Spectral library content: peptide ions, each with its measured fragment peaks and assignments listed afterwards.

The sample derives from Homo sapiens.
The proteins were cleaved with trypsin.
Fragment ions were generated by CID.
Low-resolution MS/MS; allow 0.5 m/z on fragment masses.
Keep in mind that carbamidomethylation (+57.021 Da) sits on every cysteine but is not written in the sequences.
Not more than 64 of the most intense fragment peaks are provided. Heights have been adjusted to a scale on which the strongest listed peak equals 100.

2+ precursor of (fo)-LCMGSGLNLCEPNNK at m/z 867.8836
364.25 10
455.31 8
472.30 85 y4
473.31 14 y4 13C
490.28 12 b4
577.30 8 b5
583.35 9 y5-H2O
601.33 30 y5
602.32 10 y5 13C
616.20 19 b6-H2O
634.15 15 b6
717.67 9
744.62 15
745.62 14
746.69 10
747.41 35 b7
754.05 78
755.10 11
761.33 46 y6
762.42 17 y6 13C
776.31 31
777.06 16
789.74 8
809.64 8
810.60 14
813.66 8
814.56 7
822.64 10
823.51 8
824.55 9
831.54 11
832.49 9
833.42 9
836.65 8
841.62 9
843.54 11
844.65 8
849.49 61
850.56 100
851.53 30
956.56 7 b9-H2O
974.50 55 b9
975.51 26 b9 13C
976.55 8
988.52 37 y8
989.55 18 y8 13C
1117.59 8 b10-NH3
1134.43 16 b10
1135.65 8
1158.70 20 y10
1159.67 8 y10 13C
1235.73 26
1236.78 10
1245.59 21 y11
1246.56 13
1247.54 7
1255.70 8
1256.67 25
1257.72 12
1263.49 27 b11
1264.56 13 b11 13C
1265.61 7
1302.67 9 y12
1369.85 11
Est. probability: 90%

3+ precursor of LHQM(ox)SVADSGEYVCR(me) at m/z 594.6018
246.17 4
255.20 5
349.25 7 y2
397.55 8
427.55 4
444.11 6
446.06 100
446.95 28
448.31 13 y3
449.52 5
457.42 4
492.61 16
493.55 16
508.42 6
521.53 6
522.39 4
523.43 4
528.24 5
529.36 6
535.52 3
537.53 3
540.69 6
541.50 14
545.45 5
546.57 4
548.51 5
549.38 6
550.53 9
551.51 5
558.41 6
559.43 8
564.46 5
565.39 5
567.37 7
571.66 4
572.59 4
575.45 23
576.40 30 y10-H2O^2+
577.40 37 b11-H2O^2+
578.38 8
581.22 5
582.67 7
583.55 5
584.52 15
585.61 9
611.36 11 y4
625.59 9
659.05 7
667.83 8 b12^2+
668.58 7
688.76 4
696.56 8
697.54 6
717.56 9 b13^2+
740.41 4 y5
793.44 6
794.54 5
795.52 4
797.49 7
886.52 23
887.49 26
888.50 11
913.55 13
914.58 7
Est. probability: 90%